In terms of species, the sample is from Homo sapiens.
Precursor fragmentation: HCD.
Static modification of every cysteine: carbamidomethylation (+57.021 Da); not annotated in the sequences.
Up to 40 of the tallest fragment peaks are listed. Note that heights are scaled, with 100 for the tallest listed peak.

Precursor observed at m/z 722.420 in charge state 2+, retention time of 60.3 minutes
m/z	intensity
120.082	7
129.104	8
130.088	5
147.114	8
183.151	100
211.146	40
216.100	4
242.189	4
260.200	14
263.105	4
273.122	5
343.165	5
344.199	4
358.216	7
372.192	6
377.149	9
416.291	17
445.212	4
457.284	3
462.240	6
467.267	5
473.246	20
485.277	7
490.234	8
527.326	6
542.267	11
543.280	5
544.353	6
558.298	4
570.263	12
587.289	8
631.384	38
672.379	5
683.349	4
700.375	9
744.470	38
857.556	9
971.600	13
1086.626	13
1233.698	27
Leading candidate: PIFDNIISQGVLK
Probability: 99%
Next best: none
Modified residues: none; Calculated monoisotopic mass: 1442.8133 Da; Protein match: Renin (REN, P00797); Taxon: Homo sapiens; Observed mass: 1442.825 Da; Residues whose order the peaks leave open: P1-I2, G10-V11
Peak identities: imm(F) at 120.082 | y1-H2O at 129.104 | y1-NH3 at 130.088 | y1 at 147.114 | a2 at 183.151 | b2 at 211.146 | int SQ at 216.100 | y2-H2O at 242.189 | y2 at 260.200 | int FD at 263.105 | int SQG at 273.122 | int DNI at 343.165 | b3 at 358.216 | int SQGV at 372.192 | int FDN at 377.149 | y4 at 416.291 | b4 at 473.246 | int IFDN at 490.234 | y5-NH3 at 527.326 | y5 at 544.353 | b5-NH3 at 570.263 | b5 at 587.289 | y6 at 631.384 | a6 at 672.379 | b6-NH3 at 683.349 | b6 at 700.375 | y7 at 744.470 | y8 at 857.556 | y9 at 971.600 | y10 at 1086.626 | y11 at 1233.698